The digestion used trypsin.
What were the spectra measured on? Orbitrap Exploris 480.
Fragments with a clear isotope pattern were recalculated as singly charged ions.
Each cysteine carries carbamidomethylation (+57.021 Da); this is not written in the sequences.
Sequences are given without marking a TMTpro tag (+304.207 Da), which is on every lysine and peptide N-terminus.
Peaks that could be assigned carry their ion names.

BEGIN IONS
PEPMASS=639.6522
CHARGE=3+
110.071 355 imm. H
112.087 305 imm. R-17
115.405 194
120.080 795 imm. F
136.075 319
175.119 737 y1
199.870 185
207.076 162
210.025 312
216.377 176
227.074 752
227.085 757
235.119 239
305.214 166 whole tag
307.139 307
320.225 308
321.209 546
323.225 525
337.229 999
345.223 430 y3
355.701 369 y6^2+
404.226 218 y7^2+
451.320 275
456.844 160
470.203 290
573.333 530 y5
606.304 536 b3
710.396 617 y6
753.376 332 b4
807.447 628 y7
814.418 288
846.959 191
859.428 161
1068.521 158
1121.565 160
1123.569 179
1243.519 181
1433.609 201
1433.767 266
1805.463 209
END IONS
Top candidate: EDGFENNPHLDAVR
Reliability: 0.99
Lower-ranked matches: none in contention
Chemical formula: C76[13C]7H126N22[15N]2O28; Calculated mass: 1915.9349 Da; Mass error: -0.1 ppm; Matched intensity: 41%; Cleavages seen: 7 of 13; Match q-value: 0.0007; Neutral mass: 1915.935 Da